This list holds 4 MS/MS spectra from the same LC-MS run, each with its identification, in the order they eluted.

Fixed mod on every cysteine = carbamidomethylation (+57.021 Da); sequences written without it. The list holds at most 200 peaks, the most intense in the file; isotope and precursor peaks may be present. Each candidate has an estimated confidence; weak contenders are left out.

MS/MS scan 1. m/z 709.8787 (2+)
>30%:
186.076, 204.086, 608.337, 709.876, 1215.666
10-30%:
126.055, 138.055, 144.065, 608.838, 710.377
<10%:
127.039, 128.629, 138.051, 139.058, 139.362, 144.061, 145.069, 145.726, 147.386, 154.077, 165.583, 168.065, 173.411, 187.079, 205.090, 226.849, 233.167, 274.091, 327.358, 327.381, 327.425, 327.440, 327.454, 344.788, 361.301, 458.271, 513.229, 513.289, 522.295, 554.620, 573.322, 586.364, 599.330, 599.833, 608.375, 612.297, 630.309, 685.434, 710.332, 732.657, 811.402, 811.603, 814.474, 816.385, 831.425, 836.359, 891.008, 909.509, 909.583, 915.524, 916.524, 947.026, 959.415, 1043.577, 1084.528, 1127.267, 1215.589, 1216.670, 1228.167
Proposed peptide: ATQTEVKPSVR with O-linked sugar of composition HexNAc1 (+203.079 Da) (unlocalised) (prob. 0.90)
Peak annotations: 138.055 (HexNAc fragment), 139.058 (HexNAc fragment M+1), 144.065 (HexNAc fragment), 145.069 (HexNAc fragment M+1), 168.065 (HexNAc-2H2O), 186.076 (HexNAc-H2O), 187.079 (HexNAc-H2O M+1), 204.086 (HexNAc), 205.090 (HexNAc M+1), 458.271 (y4), 513.289 (y9-H2O^2), 522.295 (y9^2), 586.364 (y5), 608.337 (Y0^2), 608.838 (Y0^2 M+1), 630.309 (b6), 685.434 (y6), 709.876 (p^2), 710.377 (p^2 M+1), 814.474 (y7), 915.524 (y8), 916.524 (y8 M+1), 1215.666 (Y0), 1216.670 (Y0 M+1)

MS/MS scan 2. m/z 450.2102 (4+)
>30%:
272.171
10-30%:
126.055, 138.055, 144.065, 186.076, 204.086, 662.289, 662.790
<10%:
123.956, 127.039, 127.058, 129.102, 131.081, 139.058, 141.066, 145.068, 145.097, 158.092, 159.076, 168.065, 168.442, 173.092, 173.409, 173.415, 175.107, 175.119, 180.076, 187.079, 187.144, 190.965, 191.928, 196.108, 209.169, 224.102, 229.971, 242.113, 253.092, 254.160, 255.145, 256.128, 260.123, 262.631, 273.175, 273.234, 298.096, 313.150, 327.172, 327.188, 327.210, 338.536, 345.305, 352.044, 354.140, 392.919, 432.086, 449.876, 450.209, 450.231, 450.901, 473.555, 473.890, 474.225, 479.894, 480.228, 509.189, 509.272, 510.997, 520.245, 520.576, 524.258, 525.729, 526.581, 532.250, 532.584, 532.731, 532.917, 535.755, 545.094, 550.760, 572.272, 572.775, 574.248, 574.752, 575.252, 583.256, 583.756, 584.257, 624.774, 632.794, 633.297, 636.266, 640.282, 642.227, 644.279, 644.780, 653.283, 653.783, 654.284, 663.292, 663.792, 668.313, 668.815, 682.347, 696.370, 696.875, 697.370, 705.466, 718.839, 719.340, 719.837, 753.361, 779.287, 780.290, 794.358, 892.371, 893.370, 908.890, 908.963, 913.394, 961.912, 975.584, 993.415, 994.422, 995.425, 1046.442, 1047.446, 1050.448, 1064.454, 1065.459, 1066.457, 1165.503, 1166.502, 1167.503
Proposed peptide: GTTATLHCGATHDPR, carrying O-linked sugar of composition HexNAc1 (+203.079 Da) at an undetermined site (prob. 0.90)
Peak annotations: 131.081 (a2), 138.055 (HexNAc fragment), 139.058 (HexNAc fragment M+1), 144.065 (HexNAc fragment), 145.068 (HexNAc fragment M+1), 145.097 (int TA-CO), 159.076 (b2), 168.065 (HexNAc-2H2O), 173.092 (int TA), 175.119 (y1), 186.076 (HexNAc-H2O), 187.079 (HexNAc-H2O M+1), 204.086 (HexNAc), 242.113 (b3-H2O), 253.092 (int HD), 254.160 (y2-H2O), 255.145 (y2-NH3), 272.171 (y2), 273.175 (y2 M+1), 298.096 (int HC), 313.150 (b4-H2O), 354.140 (int THD), 450.209 (p^4), 524.258 (y4), 525.729 (y9^2), 532.250 (Y0^3), 532.584 (Y0^3 M+1), 532.917 (Y0^3 M+2), 632.794 (y11^2), 633.297 (y11^2 M+1), 653.283 (b13-H2O^2), 653.783 (b13-H2O^2 M+1), 654.284 (b13-H2O^2 M+2), 662.289 (b13^2), 662.790 (b13^2 M+1), 663.292 (b13^2 M+2), 663.792 (b13^2 M+3), 668.313 (y12^2), 668.815 (y12^2 M+1), 718.839 (y13^2), 719.340 (y13^2 M+1), 719.837 (y13^2 M+2), 753.361 (y7), 913.394 (y8)

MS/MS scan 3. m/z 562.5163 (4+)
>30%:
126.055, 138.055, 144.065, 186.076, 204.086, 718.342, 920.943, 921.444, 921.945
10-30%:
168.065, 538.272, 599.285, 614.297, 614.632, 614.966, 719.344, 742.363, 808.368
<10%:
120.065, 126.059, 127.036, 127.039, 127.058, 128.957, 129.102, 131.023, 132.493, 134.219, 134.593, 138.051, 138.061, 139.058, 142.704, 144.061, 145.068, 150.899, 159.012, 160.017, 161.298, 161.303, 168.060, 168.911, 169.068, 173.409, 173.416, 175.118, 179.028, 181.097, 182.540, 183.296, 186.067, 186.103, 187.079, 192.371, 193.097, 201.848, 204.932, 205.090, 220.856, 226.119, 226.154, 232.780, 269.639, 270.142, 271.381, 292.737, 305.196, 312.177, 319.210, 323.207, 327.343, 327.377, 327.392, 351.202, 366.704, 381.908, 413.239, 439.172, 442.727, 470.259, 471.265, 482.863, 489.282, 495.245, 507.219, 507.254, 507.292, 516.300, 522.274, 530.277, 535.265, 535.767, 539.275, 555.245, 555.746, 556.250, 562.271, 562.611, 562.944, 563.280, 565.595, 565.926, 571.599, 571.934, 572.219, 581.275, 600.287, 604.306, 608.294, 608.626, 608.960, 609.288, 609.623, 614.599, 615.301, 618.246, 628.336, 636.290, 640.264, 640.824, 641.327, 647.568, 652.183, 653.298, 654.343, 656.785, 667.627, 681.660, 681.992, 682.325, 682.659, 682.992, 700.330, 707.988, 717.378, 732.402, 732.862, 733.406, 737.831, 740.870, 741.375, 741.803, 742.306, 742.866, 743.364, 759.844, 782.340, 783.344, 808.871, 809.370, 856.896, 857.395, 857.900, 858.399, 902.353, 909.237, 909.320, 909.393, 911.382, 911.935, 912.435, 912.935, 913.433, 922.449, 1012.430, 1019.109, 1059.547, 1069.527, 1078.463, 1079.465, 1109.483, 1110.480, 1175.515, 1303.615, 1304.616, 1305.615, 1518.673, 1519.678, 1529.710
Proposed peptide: KPPPSPQPTEEDPEHR + O-linked sugar of composition HexNAc2 (+406.159 Da) (site open) (prob. 0.90)
Peak annotations: 138.055 (HexNAc fragment), 139.058 (HexNAc fragment M+1), 144.065 (HexNAc fragment), 145.068 (HexNAc fragment M+1), 168.065 (HexNAc-2H2O), 169.068 (HexNAc-2H2O M+1), 175.118 (y1), 186.076 (HexNAc-H2O), 187.079 (HexNAc-H2O M+1), 204.086 (HexNAc), 205.090 (HexNAc M+1), 226.119 (int PQ), 226.154 (b2), 269.639 (y4^2), 270.142 (y4^2 M+1), 312.177 (y2), 323.207 (b3), 507.254 (int PPSPQ), 507.292 (b5), 538.272 (y4), 539.275 (y4 M+1), 555.245 (y9^2), 555.746 (y9^2 M+1), 556.250 (y9^2 M+2), 571.599 (y15^3), 571.934 (y15^3 M+1), 572.219 (int PTEED), 604.306 (int PPPSPQ), 614.297 (Y0^3), 614.632 (Y0^3 M+1), 614.966 (Y0^3 M+2), 615.301 (Y0^3 M+3), 653.298 (y5), 681.992 (Y1^3), 682.325 (Y1^3 M+1), 682.659 (Y1^3 M+2), 682.992 (Y1^3 M+3), 732.402 (b7), 733.406 (b7 M+1), 782.340 (y6), 783.344 (y6 M+1), 808.368 (y14^2), 808.871 (y14^2 M+1), 809.370 (y14^2 M+2), 856.896 (y15^2), 857.395 (y15^2 M+1), 857.900 (y15^2 M+2), 858.399 (y15^2 M+3), 911.382 (y7), 920.943 (Y0^2), 921.444 (Y0^2 M+1), 921.945 (Y0^2 M+2), 922.449 (Y0^2 M+3), 1109.483 (y9), 1110.480 (y9 M+1), 1303.615 (b12), 1304.616 (b12 M+1), 1305.615 (b12 M+2)

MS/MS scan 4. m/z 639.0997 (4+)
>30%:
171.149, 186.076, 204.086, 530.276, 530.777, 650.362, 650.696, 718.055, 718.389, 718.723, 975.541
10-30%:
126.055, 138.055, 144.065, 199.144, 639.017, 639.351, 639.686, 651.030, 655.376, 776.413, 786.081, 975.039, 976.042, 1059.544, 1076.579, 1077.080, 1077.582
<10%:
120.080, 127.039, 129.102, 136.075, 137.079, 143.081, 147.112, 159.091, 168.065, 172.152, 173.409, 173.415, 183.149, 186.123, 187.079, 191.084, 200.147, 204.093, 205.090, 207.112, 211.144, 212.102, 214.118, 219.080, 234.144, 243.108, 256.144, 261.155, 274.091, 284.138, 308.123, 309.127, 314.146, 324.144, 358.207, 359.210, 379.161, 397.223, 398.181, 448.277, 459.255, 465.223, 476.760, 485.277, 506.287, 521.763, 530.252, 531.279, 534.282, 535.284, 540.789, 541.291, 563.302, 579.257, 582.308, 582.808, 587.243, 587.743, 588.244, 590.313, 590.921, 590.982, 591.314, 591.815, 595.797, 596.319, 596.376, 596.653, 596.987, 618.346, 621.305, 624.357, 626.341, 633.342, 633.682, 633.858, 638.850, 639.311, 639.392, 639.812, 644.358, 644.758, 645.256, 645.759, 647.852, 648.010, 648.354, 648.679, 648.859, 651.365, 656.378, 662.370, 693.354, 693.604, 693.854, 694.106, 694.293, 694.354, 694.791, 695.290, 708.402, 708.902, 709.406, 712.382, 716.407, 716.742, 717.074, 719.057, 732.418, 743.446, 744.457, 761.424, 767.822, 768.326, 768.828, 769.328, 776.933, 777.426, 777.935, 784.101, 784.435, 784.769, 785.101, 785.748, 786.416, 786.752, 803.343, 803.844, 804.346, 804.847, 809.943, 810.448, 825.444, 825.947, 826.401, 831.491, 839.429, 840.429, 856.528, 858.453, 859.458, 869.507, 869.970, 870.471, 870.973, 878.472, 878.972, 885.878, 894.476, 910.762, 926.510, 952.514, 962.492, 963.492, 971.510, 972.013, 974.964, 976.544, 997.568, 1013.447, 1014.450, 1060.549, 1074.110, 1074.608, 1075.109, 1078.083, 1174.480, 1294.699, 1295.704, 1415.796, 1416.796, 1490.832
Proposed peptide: VVPLWHPAHLQTLPVTPNK, carrying O-linked sugar of composition HexNAc2 (+406.159 Da) at an undetermined site (prob. 0.90)
Peak annotations: 129.102 (y1-H2O), 138.055 (HexNAc fragment), 144.065 (HexNAc fragment), 147.112 (y1), 159.091 (immonium W), 168.065 (HexNAc-2H2O), 171.149 (a2), 172.152 (a2 M+1), 186.076 (HexNAc-H2O), 187.079 (HexNAc-H2O M+1), 199.144 (b2), 200.147 (b2 M+1), 204.086 (HexNAc), 205.090 (HexNAc M+1), 358.207 (y3), 359.210 (y3 M+1), 397.223 (int PLW), 459.255 (y4), 534.282 (int PLWH), 535.284 (int PLWH M+1), 624.357 (y11^2), 650.362 (y17^3), 650.696 (y17^3 M+1), 651.030 (y17^3 M+2), 651.365 (y17^3 M+3), 655.376 (y6), 656.378 (y6 M+1), 708.402 (y13^2), 708.902 (y13^2 M+1), 709.406 (y13^2 M+2), 716.407 (Y0^3), 716.742 (Y0^3 M+1), 717.074 (Y0^3 M+2), 776.933 (y14^2), 784.101 (Y1^3), 784.435 (Y1^3 M+1), 784.769 (Y1^3 M+2), 785.101 (Y1^3 M+3), 869.507 (y8), 869.970 (y15^2), 870.471 (y15^2 M+1), 870.973 (y15^2 M+2), 975.039 (y17^2), 975.541 (y17^2 M+1), 976.042 (y17^2 M+2), 976.544 (y17^2 M+3), 1074.110 (Y0^2), 1074.608 (Y0^2 M+1), 1075.109 (Y0^2 M+2), 1415.796 (y13), 1416.796 (y13 M+1)

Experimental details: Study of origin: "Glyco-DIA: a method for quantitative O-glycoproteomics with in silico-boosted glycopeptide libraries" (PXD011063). This sample is of Homo sapiens origin. Method development for quantitative O-glycoproteomics using data-independent acquisition with a spectral library of core1 O-glycopeptides built from cell lines and human serum. Conditions of this sample: material: cells; extract: tryptic digest, VVA lectin enrichment (Tn glycopeptides). For digestion, trypsin was used. Instrument: Orbitrap Fusion; fragmentation: HCD.